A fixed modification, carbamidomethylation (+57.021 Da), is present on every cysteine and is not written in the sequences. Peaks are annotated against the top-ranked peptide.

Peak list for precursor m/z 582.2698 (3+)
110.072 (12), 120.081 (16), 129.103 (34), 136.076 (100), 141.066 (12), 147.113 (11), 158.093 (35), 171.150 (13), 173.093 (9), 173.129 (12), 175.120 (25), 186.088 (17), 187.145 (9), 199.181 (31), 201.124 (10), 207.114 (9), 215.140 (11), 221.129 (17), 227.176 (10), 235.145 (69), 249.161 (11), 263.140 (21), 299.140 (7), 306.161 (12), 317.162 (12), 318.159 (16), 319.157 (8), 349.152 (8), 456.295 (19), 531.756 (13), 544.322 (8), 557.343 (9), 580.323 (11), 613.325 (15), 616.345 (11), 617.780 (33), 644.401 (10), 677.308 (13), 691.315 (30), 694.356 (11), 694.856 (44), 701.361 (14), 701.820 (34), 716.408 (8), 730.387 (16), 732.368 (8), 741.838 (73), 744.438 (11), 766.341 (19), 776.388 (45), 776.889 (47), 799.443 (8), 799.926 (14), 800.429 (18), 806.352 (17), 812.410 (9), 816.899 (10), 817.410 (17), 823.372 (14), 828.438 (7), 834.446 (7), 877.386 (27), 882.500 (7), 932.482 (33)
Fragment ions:
136.076: Y immonium
741.838: y14^2
235.145: a2
158.093: y1-17
617.780: y12^2
691.315: y13^2
877.386: y8
175.120: y1
263.140: b2
806.352: y7
120.081: F immonium
823.372: y15^2
531.756: y10^2
677.308: y6
306.161: y2
Plausible peptides:
1) VYTFGDGKAEGNAEMR: 0.99
Mods: none
Formula: C74H113N21O26S
Monoisotopic mass: 1743.7886 Da
Bonds covered: 10 of 15
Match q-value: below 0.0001
Measured neutral mass: 1743.788 Da
Residues the ladder does not order: G5-D6, G7-K8, G11-E14

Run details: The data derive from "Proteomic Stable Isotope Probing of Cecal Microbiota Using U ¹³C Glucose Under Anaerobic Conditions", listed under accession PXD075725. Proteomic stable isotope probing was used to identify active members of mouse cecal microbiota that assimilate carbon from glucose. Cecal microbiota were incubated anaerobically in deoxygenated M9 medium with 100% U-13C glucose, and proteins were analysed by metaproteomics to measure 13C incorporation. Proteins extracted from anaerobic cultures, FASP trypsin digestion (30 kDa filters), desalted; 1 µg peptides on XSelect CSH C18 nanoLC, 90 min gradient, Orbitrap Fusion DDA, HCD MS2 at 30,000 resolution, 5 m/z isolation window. Experimental condition: organism: mouse cecal microbiota; treatment: 100% U-13C glucose labelling; medium: deoxygenated M9 medium with 0.3 g/L sodium thioglycolate; setting: anaerobic incubation. For digestion, trypsin was used. Measured on Orbitrap Fusion Lumos (HCD).